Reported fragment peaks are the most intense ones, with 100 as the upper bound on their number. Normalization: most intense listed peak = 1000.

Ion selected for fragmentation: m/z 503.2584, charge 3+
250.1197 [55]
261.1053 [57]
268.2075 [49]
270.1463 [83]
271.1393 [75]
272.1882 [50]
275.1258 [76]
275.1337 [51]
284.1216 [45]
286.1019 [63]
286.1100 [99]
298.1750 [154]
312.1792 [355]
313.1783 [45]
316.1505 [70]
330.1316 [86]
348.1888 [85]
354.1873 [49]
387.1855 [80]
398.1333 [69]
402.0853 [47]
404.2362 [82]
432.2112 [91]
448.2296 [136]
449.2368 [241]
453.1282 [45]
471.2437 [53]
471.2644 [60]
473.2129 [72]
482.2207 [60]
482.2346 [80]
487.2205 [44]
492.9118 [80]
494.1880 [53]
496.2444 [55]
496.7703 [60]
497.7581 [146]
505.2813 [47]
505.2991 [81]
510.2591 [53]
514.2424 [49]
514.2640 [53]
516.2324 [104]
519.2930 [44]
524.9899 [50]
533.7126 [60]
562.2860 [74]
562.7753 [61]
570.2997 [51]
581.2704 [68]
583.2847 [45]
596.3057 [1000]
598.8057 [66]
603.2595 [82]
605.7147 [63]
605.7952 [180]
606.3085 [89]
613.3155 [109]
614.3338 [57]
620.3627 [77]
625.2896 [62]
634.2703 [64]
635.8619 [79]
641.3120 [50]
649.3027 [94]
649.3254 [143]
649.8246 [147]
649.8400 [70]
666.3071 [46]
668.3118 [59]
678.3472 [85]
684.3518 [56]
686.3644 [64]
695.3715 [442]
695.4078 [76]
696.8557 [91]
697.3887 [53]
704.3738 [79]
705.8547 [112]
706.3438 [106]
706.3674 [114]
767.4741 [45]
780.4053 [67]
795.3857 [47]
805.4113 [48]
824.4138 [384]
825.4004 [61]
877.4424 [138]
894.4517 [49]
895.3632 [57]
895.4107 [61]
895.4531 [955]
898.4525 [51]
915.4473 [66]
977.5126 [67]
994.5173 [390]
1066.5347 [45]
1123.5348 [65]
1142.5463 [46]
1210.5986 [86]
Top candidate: PLSSEVAEVFHHR
Posterior probability: 0.99
Close rivals: none found
Mods: none
Formula: C67H102N20O20
Calculated mass: 1506.7579 Da
Precursor error: -3.0 ppm
Share of listed intensity explained: 59%
Bond coverage: 11 of 12
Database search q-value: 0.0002
Specificity: one end was not made by the enzyme
Fragment matches: int HH = 275.13; b3+ = 298.18; y2+ = 312.18; int SEV = 316.15; y5++ = 348.19; int SEVA = 387.19; y3-NH3+ = 432.21; y7++ = 448.23; y3+ = 449.24; b5-H2O+ = 496.24; y8++ = 497.76; b5+ = 514.24; y9++ = 562.29; y4+ = 596.31; b11++ = 598.81; y10++ = 605.80; b6+ = 613.32; y11++ = 649.33; y11++ M+1 = 649.82; y5-NH3+ = 678.35; b7+ = 684.35; y5+ = 695.37; y12-H2O++ = 696.86; y12++ = 705.85; b8-H2O+ = 795.39; y6+ = 824.41; y7-H2O+ = 877.44; b9-H2O+ = 894.45; y7+ = 895.45; y8-NH3+ = 977.51; y8+ = 994.52; y10+ = 1210.60

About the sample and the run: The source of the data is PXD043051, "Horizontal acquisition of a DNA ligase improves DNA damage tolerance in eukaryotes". Sample species: Adineta vaga. The sample: material: whole animal soluble protein extract. The enzyme used for digestion was trypsin. The experiment used timsTOF Pro as its mass spectrometer.